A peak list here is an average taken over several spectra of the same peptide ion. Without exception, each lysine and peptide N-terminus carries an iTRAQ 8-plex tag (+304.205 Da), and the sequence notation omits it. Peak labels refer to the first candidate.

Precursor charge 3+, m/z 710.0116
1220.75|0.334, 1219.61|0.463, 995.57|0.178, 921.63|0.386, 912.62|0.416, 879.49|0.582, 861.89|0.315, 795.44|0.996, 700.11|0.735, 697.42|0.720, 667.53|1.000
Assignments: [(879.49, "y7"), (1219.61, "y10 +PEN"), (667.53, "y11 2+ +N"), (861.89, "y14 2+ +M(ox)EI"), (795.44, "b4"), (1220.75, "y10 isotope")]
Top hit: TM(ox)EINPENSIM(ox)DELR
Confidence in the match: 0.90
Other possibilities: -
Modified residues: oxidation on M2 and oxidation on M11; Matched intensity: 60%; Backbone bonds with an ion: 4 of 14; Residues the ladder does not order: M2-I4, P6-N8, S9-R15

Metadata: The sample was sourced from Arabidopsis thaliana. The experiment used CID for fragmentation. Fragment tolerance: 0.5 m/z.